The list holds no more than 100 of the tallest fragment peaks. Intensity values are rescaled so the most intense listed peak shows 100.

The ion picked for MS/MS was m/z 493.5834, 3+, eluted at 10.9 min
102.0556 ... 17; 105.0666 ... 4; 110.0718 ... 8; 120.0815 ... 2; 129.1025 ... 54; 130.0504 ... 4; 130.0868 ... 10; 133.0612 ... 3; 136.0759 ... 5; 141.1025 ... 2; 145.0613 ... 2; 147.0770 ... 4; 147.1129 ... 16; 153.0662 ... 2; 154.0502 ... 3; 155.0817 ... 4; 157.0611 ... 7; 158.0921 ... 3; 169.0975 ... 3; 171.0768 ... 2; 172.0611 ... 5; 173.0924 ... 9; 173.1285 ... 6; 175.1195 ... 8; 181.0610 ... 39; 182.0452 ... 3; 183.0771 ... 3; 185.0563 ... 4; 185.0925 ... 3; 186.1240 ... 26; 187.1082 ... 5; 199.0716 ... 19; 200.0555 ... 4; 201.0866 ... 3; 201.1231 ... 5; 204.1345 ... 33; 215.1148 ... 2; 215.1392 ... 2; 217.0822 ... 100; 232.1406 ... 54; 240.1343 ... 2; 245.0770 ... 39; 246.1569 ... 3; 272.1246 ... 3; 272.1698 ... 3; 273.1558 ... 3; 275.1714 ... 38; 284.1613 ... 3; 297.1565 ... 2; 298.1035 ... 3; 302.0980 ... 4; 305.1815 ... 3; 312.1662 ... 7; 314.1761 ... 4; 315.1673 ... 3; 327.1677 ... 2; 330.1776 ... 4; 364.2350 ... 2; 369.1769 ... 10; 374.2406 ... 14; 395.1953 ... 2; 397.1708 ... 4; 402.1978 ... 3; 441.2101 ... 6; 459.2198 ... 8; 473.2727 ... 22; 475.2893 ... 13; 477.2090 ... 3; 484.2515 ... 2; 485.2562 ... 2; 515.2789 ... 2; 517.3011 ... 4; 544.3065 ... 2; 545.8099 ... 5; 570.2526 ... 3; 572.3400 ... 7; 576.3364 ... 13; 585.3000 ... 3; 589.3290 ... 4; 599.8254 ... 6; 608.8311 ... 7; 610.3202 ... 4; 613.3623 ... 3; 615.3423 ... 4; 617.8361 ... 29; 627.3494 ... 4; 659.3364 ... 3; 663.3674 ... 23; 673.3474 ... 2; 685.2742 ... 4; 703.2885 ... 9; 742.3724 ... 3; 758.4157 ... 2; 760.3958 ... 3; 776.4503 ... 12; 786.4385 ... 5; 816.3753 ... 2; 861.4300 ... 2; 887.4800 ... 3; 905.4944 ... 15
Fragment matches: y1 147.1129; y2 204.1345; y3 275.1714; y4 374.2406; y5 475.2893; y6 576.3364; y7 663.3674; y8 776.4503; y9 905.4944; y10^2 517.3011; y11^2 545.8099; y12^2 589.3290; y13^2 617.8361; b2 245.0770; b3 302.0980; b7 703.2885; b8 816.3753; y1-18 129.1025; y1-17 130.0868; y2-18 186.1240; y2-17 187.1082; y9-18 887.4800; y13-18^2 608.8311; y14-18^2 673.3474; b7-18 685.2742; a2 217.0822; int. GS 145.0613; int. LS-28 173.1285; int. LS 201.1231; int. SGK 273.1558; int. GKE-18 297.1565; int. GKE 315.1673; int. GSGK 330.1776; int. SGKE 402.1978; imm. E 102.0556
Likeliest peptide: DEGSGKELSTTVAGK
Confidence in the match: almost certain
Formula: C60H103N17O26 | Calculated mass: 1477.7260 Da | Precursor error: +1.6 ppm | Share of listed intensity explained: 59% | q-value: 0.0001 | Protein match: Lipoprotein (MXAN_6658, Q1CXU8) | Location: 45-59 | Neutral mass: 1477.728 Da
Probable second peptide in the scan: EADVVPASAK, charge 2, m/z 493.76; its peaks: b2 201.0866; y3 305.1815; y5 473.2727; y6 572.3400; y8 786.4385

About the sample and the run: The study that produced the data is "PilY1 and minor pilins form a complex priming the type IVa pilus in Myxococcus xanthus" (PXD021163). The sample is from Myxococcus xanthus DK 1622. Sample conditions: strain: DK1622 derivative. Digest: trypsin. Tandem mass spectra were obtained on Q Exactive.